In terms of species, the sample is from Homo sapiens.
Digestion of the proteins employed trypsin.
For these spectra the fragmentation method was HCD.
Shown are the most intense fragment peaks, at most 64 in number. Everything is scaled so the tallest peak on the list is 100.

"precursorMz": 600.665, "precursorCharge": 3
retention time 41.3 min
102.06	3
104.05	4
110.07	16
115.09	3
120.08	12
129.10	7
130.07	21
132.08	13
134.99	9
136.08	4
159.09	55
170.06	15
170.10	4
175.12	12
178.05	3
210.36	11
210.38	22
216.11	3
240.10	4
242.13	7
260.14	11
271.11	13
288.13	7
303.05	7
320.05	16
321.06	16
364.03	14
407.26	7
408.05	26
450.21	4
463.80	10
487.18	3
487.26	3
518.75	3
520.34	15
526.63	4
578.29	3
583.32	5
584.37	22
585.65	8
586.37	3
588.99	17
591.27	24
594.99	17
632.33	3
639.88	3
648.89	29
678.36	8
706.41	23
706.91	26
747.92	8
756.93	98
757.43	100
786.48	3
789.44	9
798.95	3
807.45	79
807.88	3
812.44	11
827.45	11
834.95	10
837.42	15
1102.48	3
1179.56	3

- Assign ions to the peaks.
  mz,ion
102.06,imm E
159.09,imm W
175.12,y1
260.14,a2
288.13,b2
407.26,y7++
463.80,y8++
520.34,y9++
584.37,y10++
594.99,p-NH3+++
639.88,y11-H2O++
648.89,y11++
706.41,y12++
706.91,y12++ iso1
747.92,y13-H2O++
756.93,y13++
757.43,y13++ iso1
798.95,y14-NH3++
807.45,y14++

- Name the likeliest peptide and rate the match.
  WTTDEQLLAVQAIRR
Probability correct: 99%
Runners-up: none close

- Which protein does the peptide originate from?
  REST corepressor 2 (RCOR2, Q8IZ40), residues 332 to 346.